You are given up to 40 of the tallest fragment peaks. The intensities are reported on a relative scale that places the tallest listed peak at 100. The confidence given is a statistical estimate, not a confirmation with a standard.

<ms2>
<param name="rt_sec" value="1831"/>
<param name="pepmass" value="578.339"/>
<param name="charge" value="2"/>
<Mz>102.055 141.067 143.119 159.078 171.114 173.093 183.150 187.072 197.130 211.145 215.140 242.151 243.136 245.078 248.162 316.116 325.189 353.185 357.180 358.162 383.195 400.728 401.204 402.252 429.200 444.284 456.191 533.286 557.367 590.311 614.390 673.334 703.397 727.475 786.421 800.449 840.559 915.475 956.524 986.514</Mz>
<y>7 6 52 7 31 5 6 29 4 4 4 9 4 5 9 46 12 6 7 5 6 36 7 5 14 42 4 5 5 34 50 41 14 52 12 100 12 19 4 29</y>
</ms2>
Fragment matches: 248.162: y(2), 444.284: y(4), 557.367: y(5), 614.390: y(6), 727.475: y(7), 840.559: y(8), 187.072: b(2), 316.116: b(3), 429.200: b(4), 159.078: a(2), 401.204: a(4), 358.162: internal DEI, 102.055: immonium E
Likeliest peptide: ADEILGLPVTK
Reliability: confident
PTMs: none
Monoisotopic mass: 1154.6547 Da
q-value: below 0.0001
Source protein: Acyl-CoA synthetase (C3Y92_09500, A0A4P6HLJ4)
Location: 52-62
Neutral mass: 1154.663 Da
Residues whose order the peaks leave open: A1-D2, P8-V9, T10-K11
Likely co-fragmented peptide: GIADPLGMAGVR, 2+, precursor 578.82. Ions: 171.114: b(2), 242.151: b(3), 357.180: b(4), 533.286: y(5), 590.311: y(6), 703.397: y(7), 800.449: y(8), 915.475: y(9), 986.514: y(10)

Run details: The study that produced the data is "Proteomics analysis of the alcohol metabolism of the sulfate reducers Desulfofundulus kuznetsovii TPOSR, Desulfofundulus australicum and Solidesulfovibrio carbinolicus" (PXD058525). Peptides were produced with trypsin as the protease. Acquisition: HCD on Orbitrap Exploris 480.